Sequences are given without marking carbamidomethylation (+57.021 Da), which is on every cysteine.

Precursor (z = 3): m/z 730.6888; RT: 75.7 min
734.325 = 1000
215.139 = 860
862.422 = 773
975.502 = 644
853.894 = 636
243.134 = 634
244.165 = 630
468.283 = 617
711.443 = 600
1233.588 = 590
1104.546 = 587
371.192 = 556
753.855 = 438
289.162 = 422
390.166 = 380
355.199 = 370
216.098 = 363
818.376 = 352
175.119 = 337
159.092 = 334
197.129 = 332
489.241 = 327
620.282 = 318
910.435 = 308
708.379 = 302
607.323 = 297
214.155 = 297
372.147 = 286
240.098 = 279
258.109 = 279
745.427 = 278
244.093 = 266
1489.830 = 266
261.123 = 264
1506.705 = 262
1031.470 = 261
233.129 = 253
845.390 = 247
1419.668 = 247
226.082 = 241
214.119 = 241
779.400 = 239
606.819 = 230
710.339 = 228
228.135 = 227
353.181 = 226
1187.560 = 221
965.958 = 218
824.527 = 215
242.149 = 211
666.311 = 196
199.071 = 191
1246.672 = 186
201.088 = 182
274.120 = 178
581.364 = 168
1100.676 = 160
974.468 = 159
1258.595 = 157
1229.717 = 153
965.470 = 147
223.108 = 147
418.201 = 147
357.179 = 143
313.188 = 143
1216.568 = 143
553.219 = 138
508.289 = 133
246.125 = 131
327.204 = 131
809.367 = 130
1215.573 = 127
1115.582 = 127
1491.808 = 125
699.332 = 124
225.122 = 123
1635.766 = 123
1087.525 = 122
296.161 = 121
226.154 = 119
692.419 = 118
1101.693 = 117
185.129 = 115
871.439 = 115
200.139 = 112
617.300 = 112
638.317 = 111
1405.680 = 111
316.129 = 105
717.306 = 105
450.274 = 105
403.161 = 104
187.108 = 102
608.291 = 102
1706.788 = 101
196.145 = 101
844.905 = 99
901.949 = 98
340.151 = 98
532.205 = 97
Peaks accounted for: 175.119 (y1) | 289.162 (y2) | 418.201 (y3) | 489.241 (y4) | 620.282 (y5) | 734.325 (y6) | 862.422 (y7) | 975.502 (y8) | 1104.546 (y9) | 1233.588 (y10) | 617.300 (y10^2+) | 1419.668 (y11) | 710.339 (y11^2+) | 1506.705 (y12) | 753.855 (y12^2+) | 818.376 (y13^2+) | 1706.788 (y14) | 853.894 (y14^2+) | 910.435 (y15^2+) | 974.468 (y16^2+) | 243.134 (b2) | 371.192 (b3) | 845.390 (y7-NH3) | 1087.525 (y9-NH3) | 1216.568 (y10-NH3) | 608.291 (y10-H2O^2+) | 809.367 (y13-H2O^2+) | 965.958 (y16-NH3^2+) | 225.122 (b2-H2O) | 353.181 (b3-H2O) | 215.139 (a2) | 185.129 (internal LA) | 201.088 (internal AE) | 214.155 (internal QL-CO) | 240.098 (internal EQ-H2O) | 242.149 (internal QL) | 246.125 (internal SW-CO) | 258.109 (internal EQ) | 274.120 (internal SW) | 313.188 (internal QLA) | 316.129 (internal WE) | 403.161 (internal ESW) | 532.205 (internal ESWE) | 159.092 (immonium W)
Match: LEQLAESWEELKNMAENR - 99%
Mods: none
Formula: C93H148N26O33S
Calculated mass: 2189.0423 Da
Cleavages seen: 16 of 17
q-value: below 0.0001
Precursor neutral mass: 2189.045 Da
Likely also present: NEQLDVPYEYLLPEKIPK, 3+, precursor 730.06. Ions: 244.093 (b2) | 244.165 (y2) | 699.332 (b6) | 711.443 (y6) | 824.527 (y7) | 1100.676 (y9) | 1229.717 (y10) | 1489.830 (y12)

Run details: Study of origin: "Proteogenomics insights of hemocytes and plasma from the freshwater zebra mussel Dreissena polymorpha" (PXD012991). Source organism: Dreissena polymorpha. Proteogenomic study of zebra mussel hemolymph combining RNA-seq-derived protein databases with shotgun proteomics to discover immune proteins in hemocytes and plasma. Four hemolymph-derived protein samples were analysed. Proteins run briefly into SDS-PAGE, excised as a single band, trypsin digested; peptides analysed by LC-MS/MS on a Q Exactive HF. The peptides result from digestion with trypsin.